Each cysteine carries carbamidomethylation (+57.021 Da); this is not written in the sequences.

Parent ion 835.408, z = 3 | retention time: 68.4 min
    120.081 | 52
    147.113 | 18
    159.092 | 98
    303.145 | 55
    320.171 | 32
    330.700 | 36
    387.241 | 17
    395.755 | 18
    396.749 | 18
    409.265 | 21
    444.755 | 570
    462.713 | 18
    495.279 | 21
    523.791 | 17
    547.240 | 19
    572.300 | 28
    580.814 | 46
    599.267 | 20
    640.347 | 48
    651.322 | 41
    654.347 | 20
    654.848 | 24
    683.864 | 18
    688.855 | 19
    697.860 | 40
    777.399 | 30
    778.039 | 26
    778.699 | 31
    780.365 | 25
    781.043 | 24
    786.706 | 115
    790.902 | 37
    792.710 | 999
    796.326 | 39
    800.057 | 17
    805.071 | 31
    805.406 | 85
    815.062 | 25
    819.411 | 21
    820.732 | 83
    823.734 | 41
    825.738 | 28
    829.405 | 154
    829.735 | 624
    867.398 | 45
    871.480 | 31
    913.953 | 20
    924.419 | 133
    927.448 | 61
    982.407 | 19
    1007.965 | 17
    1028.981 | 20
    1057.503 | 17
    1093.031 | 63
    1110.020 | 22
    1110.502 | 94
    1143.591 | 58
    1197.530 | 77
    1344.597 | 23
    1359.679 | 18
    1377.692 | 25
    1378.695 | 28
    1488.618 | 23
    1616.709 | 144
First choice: YRALRLDTGNFSWGSECSTRK
Match confidence: 0.99
Mods: only the fixed ones
Elemental formula: C107H166N34O34S
Calculated monoisotopic mass: 2503.2026 Da
Explained intensity: 61%
Bond coverage: 15 of 20
Neutral mass: 2503.202 Da
Stretches of unproven order: Y1-R2, L4-R5, C17-R20
Peak annotations:
imm F 120.081
y1 147.113
imm W 159.092
b2-NH3 303.145
b2 320.171
b5++ 330.700
b6++ 387.241
b7++ 444.755
y8++ 462.713
b8++ 495.279
b9++ 523.791
y9-NH3++ 547.240
b10-NH3++ 572.300
b10++ 580.814
y10++ 599.267
y5 651.322
b11++ 654.347
b11++ 13C 654.848
b12-H2O++ 688.855
b12++ 697.860
y6 780.365
b13++ 790.902
b14++ 819.411
parent-H2O+++ 829.405
parent-NH3+++ 829.735
y7 867.398
b7-NH3 871.480
y8 924.419
b16++ 927.448
y18++ 1057.503
y19++ 1093.031
y9 1110.502
b10-NH3 1143.591
y10 1197.530
y11 1344.597
b12-NH3 1377.692
b12-NH3 13C 1378.695
y14 1616.709

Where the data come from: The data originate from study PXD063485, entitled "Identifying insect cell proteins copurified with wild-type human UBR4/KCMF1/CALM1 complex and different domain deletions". The sample comes from Trichoplusia ni. Recorded for this sample: strain: High Five cells; material: purified recombinant human UBR4/KCMF1/CALM1 complex with copurified insect proteins; extract: HisTrap affinity and size-exclusion purification. Digestion: trypsin. Mass spectrometer Orbitrap Exploris 480, fragmentation HCD.